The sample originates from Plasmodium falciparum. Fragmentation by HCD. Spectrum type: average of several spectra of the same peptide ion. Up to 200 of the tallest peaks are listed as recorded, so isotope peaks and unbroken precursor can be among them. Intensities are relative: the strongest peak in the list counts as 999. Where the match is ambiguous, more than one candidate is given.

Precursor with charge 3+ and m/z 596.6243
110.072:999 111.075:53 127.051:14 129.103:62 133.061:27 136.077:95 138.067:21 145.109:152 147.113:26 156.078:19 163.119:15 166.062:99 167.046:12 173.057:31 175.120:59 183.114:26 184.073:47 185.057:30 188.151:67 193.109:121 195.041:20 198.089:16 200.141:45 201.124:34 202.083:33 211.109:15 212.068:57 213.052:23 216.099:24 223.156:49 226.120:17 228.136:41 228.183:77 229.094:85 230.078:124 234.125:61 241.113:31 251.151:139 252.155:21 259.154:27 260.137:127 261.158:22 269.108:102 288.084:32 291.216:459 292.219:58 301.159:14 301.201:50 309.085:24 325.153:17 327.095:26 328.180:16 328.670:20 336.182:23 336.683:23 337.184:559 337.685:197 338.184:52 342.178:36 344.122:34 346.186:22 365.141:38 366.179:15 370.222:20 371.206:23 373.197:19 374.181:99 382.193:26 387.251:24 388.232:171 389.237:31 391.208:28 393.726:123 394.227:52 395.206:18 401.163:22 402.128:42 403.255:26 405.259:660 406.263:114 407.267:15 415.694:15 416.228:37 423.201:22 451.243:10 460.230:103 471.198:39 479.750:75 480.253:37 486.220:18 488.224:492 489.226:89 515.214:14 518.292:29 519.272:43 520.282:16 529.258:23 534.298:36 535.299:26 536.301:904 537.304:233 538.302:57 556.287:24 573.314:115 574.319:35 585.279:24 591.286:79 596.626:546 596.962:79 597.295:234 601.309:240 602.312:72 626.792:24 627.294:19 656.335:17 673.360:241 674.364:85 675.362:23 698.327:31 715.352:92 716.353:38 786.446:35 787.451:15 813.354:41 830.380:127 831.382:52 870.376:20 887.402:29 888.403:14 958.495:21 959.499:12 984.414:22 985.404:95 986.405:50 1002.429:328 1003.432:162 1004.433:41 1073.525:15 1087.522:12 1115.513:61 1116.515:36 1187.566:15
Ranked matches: {"(+144.10)-DNNLNDGDIHMNK(+144.10)": 0.99}
Modified residues: an iTRAQ 4-plex tag on the N-terminus and an iTRAQ 4-plex tag on K13; Formula: C67[13C]6H118N22[15N]2O26S; Monoisotopic mass: 1786.8512 Da; Share of listed intensity explained: 83%; Backbone bonds with an ion: 12 of 12
Peaks accounted for: H immonium 110.072, H immonium M+1 111.075, whole tag 145.109, int(DG) 173.057, int(NL-CO) 200.141, int(ND-CO) 202.083, int(IH-CO) 223.156, int(NL) 228.136, int(NN) 229.094, int(ND) 230.078, int(HM-CO) 241.113, int(IH) 251.151, int(IH) M+1 252.155, b1 260.137, int(HM) 269.108, int(DGD) 288.084, y1 291.216, y1 M+1 292.219, y4-NH3++ 328.670, y4++ 337.184, y4++ M+1 337.685, y4++ M+2 338.184, int(NNL) 342.178, a2 346.186, int(DIH) 366.179, b2 374.181, int(IHM) 382.193, y2-H2O 387.251, y2-NH3 388.232, y2-NH3 M+1 389.237, y5++ 393.726, y5++ M+1 394.227, int(DGDI) 401.163, int(NDGD) 402.128, y2 405.259, y2 M+1 406.263, y2 M+2 407.267, int(GDIH) 423.201, y6++ 451.243, a3 460.230, b3-NH3 471.198, y7++ 479.750, y7++ M+1 480.253, b3 488.224, b3 M+1 489.226, y3-H2O 518.292, y3-NH3 519.272, y3-NH3 M+1 520.282, y3 536.301, y3 M+1 537.304, y3 M+2 538.302, a4 573.314, a4 M+1 574.319, y9-H2O++ 585.279, p+++ 596.626, p+++ M+1 596.962, b4 601.309, b4 M+1 602.312, b10++ 626.792, b10++ M+1 627.294, y4-NH3 656.335, y4 673.360, y4 M+1 674.364, y4 M+2 675.362, b5-NH3 698.327, b5 715.352, b5 M+1 716.353, y5 786.446, y5 M+1 787.451, b6-NH3 813.354, b6 830.380, b6 M+1 831.382, b7-NH3 870.376, b7 887.402, b7 M+1 888.403, y7 958.495, y7 M+1 959.499, b8-H2O 984.414, b8-NH3 985.404, b8-NH3 M+1 986.405, b8 1002.429, b8 M+1 1003.432, b8 M+2 1004.433, y8 1073.525, a9 1087.522, b9 1115.513, b9 M+1 1116.515, y9 1187.566